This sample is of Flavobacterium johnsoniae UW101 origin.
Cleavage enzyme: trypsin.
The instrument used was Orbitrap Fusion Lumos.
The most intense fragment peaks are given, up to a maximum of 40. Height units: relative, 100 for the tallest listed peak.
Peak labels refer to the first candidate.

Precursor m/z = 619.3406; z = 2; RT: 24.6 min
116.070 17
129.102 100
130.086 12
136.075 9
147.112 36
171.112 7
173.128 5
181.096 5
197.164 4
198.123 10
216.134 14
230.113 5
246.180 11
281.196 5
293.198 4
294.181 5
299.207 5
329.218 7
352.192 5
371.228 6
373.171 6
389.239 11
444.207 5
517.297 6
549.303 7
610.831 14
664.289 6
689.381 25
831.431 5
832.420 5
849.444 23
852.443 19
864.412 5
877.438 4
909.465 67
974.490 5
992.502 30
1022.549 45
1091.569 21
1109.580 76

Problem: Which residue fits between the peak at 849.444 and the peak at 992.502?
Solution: The peaks are 143.058 apart, matching glutamate (E) with methylation with residue mass 143.058.

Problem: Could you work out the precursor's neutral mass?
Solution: Take the m/z, subtract 1.00728, multiply what remains by 2, and you get 1236.667 Da.

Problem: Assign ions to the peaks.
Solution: 147.112 = y1, 246.180 = y2, 389.239 = y3, 517.297 = y4, 689.381 = y6, 852.443 = y7, 909.465 = y8, 1022.549 = y9, 1109.580 = y10, 216.134 = b2, 329.218 = b3, 549.303 = b5, 849.444 = b8, 992.502 = b9, 1091.569 = b10, 129.102 = y1-H2O, 130.086 = y1-NH3, 371.228 = y3-H2O, 198.123 = b2-H2O, 352.192 = b7-H2O++, 831.431 = b8-H2O, 832.420 = b8-NH3, 974.490 = b9-H2O, 610.831 = parent-NH3++, 171.112 = int LG, 230.113 = int TQ, 373.171 = int TQE[Methyl], 444.207 = int ATQE[Methyl], 136.075 = Y immonium

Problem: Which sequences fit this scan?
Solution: KSLGYATQE[Methyl]VK
Reliability: 0.90